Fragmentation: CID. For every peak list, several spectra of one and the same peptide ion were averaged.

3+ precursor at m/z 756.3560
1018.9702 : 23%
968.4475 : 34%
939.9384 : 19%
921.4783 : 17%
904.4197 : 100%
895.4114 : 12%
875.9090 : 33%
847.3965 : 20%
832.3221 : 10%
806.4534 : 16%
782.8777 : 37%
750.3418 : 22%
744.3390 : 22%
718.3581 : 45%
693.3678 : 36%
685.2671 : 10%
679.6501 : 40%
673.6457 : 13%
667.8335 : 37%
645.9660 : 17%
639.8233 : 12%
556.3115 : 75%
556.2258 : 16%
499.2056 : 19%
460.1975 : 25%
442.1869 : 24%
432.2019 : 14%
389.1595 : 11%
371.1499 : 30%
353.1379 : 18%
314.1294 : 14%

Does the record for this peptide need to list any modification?
Modifications to report: none.

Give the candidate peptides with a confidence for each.
ETTGAGGEETGGGEIDIHPAVNR 0.99

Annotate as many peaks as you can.
556.3115 y5 | 693.3678 y6 | 806.4534 y7 | 921.4783 y8 | 667.8335 y13²⁺ | 718.3581 y14²⁺ | 782.8777 y15²⁺ | 847.3965 y16²⁺ | 875.9090 y17²⁺ | 904.4197 y18²⁺ | 939.9384 y19²⁺ | 968.4475 y20²⁺ | 645.9660 y20³⁺ | 1018.9702 y21²⁺ | 679.6501 y21³⁺ | 389.1595 b4 | 460.1975 b5 | 832.3221 b9 | 895.4114 y18-H2O²⁺ | 314.1294 b3-H2O | 371.1499 b4-H2O | 442.1869 b5-H2O | 499.2056 b6-H2O | 556.2258 b7-H2O | 685.2671 b8-H2O | 432.2019 a5 | 750.3418 p-H2O³⁺